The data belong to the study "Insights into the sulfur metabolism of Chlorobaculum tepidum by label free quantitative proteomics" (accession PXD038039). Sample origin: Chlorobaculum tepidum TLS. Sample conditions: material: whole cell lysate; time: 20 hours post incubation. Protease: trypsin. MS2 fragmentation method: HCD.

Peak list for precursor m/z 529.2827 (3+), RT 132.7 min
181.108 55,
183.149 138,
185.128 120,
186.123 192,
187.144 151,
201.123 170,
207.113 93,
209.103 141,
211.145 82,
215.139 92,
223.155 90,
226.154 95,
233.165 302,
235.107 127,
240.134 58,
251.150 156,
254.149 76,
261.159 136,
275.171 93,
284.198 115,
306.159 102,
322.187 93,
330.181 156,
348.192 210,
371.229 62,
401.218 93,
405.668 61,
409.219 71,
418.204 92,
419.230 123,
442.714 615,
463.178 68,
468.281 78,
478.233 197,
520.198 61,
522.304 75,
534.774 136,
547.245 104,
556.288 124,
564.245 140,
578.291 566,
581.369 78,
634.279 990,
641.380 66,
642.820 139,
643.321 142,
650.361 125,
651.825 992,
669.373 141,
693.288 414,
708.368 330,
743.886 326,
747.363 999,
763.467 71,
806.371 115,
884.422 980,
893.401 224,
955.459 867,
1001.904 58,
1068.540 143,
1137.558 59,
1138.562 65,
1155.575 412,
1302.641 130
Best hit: VAIFSLAHLSENER, very strong, 99%
Formula: C70H112N20O22; Precursor mass error: +0.2 ppm; Explained intensity: 77%; Cleavages seen: 11 of 13; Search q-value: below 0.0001; Neutral mass: 1584.826 Da
Ions assigned:
y3	418.204
y4	547.245
y5	634.279
y6	747.363
y7	884.422
y7^2	442.714
y8	955.459
y8^2	478.233
y9	1068.540
y9^2	534.774
y10	1155.575
y10^2	578.291
y11	1302.641
y11^2	651.825
y12^2	708.368
y13^2	743.886
b3	284.198
y10-H2O	1137.558
y11-H2O^2	642.820
int AH-CO	181.108
int AI	185.128
int SL	201.123
int FS-CO	207.113
int AH	209.103
int HL-CO	223.155
int IF-CO	233.165
int FS	235.107
int HL	251.150
int IF	261.159
int LAH	322.187
int IFS-H2O	330.181
int IFS	348.192
int SLAH	409.219
int AIFS	419.230
y11-H2O^2 13C	643.321
y10-H2O 13C	1138.562